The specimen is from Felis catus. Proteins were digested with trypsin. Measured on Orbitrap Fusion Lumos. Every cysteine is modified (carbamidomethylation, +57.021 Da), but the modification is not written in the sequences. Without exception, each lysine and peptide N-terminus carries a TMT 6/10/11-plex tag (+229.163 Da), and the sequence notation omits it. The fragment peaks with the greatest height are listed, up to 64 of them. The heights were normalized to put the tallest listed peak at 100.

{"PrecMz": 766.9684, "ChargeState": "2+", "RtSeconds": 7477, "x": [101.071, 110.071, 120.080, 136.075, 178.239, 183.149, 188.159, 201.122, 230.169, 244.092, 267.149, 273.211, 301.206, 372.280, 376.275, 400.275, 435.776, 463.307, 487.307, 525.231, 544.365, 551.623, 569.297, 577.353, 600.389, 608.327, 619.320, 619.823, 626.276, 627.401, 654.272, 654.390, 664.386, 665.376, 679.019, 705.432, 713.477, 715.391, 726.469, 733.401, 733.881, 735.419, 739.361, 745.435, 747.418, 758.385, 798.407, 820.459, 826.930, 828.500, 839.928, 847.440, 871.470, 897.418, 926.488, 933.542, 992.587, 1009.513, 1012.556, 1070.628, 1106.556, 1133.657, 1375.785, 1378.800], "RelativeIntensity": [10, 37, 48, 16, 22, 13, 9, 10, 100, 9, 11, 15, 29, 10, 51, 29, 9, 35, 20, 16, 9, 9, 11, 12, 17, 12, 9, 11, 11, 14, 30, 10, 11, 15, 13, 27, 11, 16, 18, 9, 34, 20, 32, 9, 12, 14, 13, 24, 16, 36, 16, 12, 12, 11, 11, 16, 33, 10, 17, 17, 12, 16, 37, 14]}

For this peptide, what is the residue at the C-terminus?
Lysine, written K.

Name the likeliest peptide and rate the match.
1. AVSLIDLESK, probability 99%

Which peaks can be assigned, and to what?
y1: 376.275
y2: 463.307
y4: 705.432
y5: 820.459
y6: 933.542
y8: 1133.657
b1: 301.206
b2: 400.275
b3: 487.307
b4: 600.389
b5: 713.477
b6: 828.500
b8: 1070.628
a1: 273.211
a2: 372.280
tag ion: 230.169